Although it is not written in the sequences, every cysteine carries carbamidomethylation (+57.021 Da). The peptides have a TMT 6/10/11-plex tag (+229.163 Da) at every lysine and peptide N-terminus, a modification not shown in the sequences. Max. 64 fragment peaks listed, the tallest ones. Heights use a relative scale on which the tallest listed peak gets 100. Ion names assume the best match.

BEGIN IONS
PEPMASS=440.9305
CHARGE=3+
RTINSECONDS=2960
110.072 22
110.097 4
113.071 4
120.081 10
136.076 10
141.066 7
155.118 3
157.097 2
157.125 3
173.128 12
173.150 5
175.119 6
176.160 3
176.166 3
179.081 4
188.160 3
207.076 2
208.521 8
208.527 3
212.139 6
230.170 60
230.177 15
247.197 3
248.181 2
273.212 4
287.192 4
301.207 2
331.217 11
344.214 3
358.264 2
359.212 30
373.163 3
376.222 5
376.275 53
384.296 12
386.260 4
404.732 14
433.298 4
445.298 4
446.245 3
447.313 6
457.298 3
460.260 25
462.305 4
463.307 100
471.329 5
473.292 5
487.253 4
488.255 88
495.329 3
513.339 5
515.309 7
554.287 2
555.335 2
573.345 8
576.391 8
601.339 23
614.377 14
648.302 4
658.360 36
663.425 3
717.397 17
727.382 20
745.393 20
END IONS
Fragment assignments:
intact tag 230.170
a1 331.217
y1-H2O 358.264
b1 359.212
y1 376.275
y2-H2O 445.298
a2 460.260
y2 463.307
b2 488.255
a3 573.345
y3 576.391
b3 601.339
b4 658.360
y4 663.425
a5 717.397
b5-H2O 727.382
b5 745.393
Proposed peptide: EEIGSLSK
Estimated probability: 99%
Could also be: none in contention
Mods: only the fixed ones
Formula: C52[13C]8H103N11[15N]2O19
Precursor mass error: -0.4 ppm
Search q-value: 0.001
Protein match: STE20-like serine/threonine-protein kinase (SLK, Q9H2G2)
Position in protein: 724-731
Precursor neutral mass: 1319.770 Da
Residues the ladder does not order: none

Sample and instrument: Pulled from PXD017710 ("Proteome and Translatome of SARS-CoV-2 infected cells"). Species sampled: Homo sapiens. Protease for the digest: trypsin. The peptide ions were fragmented by HCD; the mass spectrometer was Q Exactive HF.